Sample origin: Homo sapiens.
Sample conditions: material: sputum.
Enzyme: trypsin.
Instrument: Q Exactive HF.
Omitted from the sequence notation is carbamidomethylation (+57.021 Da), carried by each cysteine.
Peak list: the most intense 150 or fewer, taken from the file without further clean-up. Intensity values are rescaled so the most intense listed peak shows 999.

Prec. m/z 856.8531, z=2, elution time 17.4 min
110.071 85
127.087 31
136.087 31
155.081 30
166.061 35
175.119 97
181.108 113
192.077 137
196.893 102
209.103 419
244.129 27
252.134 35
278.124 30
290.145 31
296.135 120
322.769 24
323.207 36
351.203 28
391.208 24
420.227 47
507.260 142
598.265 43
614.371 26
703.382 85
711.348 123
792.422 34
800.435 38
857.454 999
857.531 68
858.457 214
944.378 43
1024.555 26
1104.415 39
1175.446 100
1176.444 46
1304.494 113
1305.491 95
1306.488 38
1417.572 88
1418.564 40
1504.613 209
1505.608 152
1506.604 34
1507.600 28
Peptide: AHSLEACTCTYEDR
Reliability: very strong, 99%
Formula: C68H105N21O27S2
Theoretical neutral mass: 1711.6930 Da
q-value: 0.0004
Neutral mass: 1711.692 Da
Peptide ends: one end was not made by the enzyme
Order not fixed by the main ion series: A1-H2, T8-E12
Interpreted peaks: 175.119 y1; 290.145 y2; 944.378 y7; 1104.415 y8; 1175.446 y9; 1304.494 y10; 1417.572 y11; 1504.613 y12; 209.103 b2; 296.135 b3; 278.124 b3-18; 391.208 b4-18; 181.108 a2; 110.071 imm H; 1176.444 y9 M+1; 1305.491 y10 M+1; 1306.488 y10 M+2; 1418.564 y11 M+1; 1505.608 y12 M+1; 1506.604 y12 M+2; 1507.600 y12 M+3